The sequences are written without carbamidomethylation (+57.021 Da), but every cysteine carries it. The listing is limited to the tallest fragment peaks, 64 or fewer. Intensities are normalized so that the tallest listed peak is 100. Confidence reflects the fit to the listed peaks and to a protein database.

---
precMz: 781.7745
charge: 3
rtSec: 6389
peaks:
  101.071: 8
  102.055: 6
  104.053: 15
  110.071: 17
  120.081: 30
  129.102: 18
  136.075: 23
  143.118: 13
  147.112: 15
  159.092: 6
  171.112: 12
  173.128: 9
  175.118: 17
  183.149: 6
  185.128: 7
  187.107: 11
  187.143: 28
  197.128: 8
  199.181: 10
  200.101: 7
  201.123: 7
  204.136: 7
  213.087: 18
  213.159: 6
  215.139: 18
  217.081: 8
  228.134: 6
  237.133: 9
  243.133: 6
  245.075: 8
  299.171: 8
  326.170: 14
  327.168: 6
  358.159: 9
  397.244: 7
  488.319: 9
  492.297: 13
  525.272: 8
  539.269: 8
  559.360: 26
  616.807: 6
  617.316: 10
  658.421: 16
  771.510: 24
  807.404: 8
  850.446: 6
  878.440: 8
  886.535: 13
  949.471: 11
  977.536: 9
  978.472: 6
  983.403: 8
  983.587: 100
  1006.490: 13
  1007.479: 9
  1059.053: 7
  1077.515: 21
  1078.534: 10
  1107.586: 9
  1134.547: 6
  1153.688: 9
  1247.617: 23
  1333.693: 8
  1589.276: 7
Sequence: DELLAQHAAGALGLPDLVAVLTR
Confidence: 99%
Modified residues: none | Theoretical neutral mass: 2342.2958 Da | Share of listed intensity explained: 64% | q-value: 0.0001 | From protein: Epiplakin (EPPK1, P58107) | Protein's organism: Homo sapiens | Observed mass: 2342.302 Da | Residues whose order the peaks leave open: D1-E2, L4-H7, V20-T22
Annotation: 101.071: Q immonium, 102.055: E immonium, 110.071: H immonium, 143.118: internal-LG-CO, 171.112: internal-LG, 175.118: y(1), 185.128: internal-LA, 187.143: internal-LT-CO, 197.128: internal-LT-H2O, 200.101: internal-AQ, 213.087: internal-PD, 213.159: internal-LV, 215.139: internal-LT, 217.081: a(2), 243.133: internal-EL, 245.075: b(2), 299.171: internal-GALG, 326.170: internal-LPD, 358.159: b(3), 488.319: y(4), 492.297: y(9)(2+), 539.269: b(11)(2+), 559.360: y(5), 658.421: y(6), 771.510: y(7), 807.404: b(7), 878.440: b(8), 886.535: y(8), 949.471: b(9), 983.587: y(9), 1006.490: b(10), 1077.515: b(11), 1153.688: y(11), 1247.617: b(13)

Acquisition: Species: Homo sapiens. Enzymatic digestion was performed using trypsin. Instrument and fragmentation method: Q Exactive Plus, HCD.